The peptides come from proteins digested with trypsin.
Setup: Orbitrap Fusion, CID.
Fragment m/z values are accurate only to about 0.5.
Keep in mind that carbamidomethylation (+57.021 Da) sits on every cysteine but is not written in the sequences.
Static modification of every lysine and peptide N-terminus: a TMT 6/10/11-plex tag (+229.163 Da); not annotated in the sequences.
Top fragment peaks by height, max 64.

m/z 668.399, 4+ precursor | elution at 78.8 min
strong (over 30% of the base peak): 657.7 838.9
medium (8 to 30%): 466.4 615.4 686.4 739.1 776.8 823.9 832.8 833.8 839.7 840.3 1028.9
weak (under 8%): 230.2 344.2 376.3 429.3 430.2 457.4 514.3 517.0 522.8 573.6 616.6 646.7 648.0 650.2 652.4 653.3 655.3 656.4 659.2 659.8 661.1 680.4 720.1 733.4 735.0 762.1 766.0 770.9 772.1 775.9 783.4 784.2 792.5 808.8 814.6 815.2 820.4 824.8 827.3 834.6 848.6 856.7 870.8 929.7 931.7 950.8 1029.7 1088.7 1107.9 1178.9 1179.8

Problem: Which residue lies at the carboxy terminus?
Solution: The residue is lysine (K).

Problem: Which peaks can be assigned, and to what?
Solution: 376.3 y1 +K | 931.7 y4 +PTK | 466.4 y4²⁺ | 929.7 y13²⁺ | 1028.9 y15²⁺ +PT | 686.4 y15³⁺ | 739.1 y17³⁺ +GT | 776.8 y18³⁺ +L | 344.2 b1 +N | 457.4 b2 +L | 514.3 b3 +G | 615.4 b4 +T | 1088.7 b9 | 429.3 a2 | 616.6 b4+i

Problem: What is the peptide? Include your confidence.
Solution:
#1 NLGTPTSSTPRPSITPTKK	firm, 99%

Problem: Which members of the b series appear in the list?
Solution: b1, b2, b3, b4 and b9.

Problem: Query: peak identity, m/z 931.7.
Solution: The peak at m/z 931.7 is assigned to y4, which represents the last 4 residues (PTKK), charge 1+.

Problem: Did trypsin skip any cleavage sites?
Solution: The number of missed sites is 1: after K18.

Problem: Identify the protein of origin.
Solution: Phospholipid transfer protein C2CD2L (C2CD2L, O14523), residues 414 to 432.